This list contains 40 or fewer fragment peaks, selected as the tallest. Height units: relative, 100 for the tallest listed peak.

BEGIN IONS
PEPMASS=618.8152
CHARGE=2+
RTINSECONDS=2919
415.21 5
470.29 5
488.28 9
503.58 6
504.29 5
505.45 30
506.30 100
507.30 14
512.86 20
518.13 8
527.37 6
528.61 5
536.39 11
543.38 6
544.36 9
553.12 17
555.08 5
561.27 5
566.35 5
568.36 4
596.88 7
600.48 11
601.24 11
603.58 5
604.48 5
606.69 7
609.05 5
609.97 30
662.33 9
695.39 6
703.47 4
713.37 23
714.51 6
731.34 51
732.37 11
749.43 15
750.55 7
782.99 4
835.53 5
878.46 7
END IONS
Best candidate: ASSLESGVPSRF 0.90
Calculated mass: 1235.6146 Da
Mass error: +1.0 ppm
Bonds covered: 5 of 11
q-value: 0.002
Order not shown by the fragments: A1-L4, G7-V8, P9-R11
Peak identities: 470.29 is b5-H2O, 488.28 is b5, 506.30 is y4, 507.30 is y4 isotope, 536.39 is b11^2+, 609.97 is precursor-H2O^2+, 662.33 is y6, 713.37 is b8-H2O, 714.51 is b8-H2O isotope, 731.34 is b8, 749.43 is y7, 750.55 is y7 isotope, 878.46 is y8

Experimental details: Sample: Homo sapiens. Recorded for this sample: method: Orbitrap Fusion Lumos, chymotrypsin digest, CID. The protease used was chymotrypsin. Dissociation method: CID. Fragment tolerance: 0.5 m/z.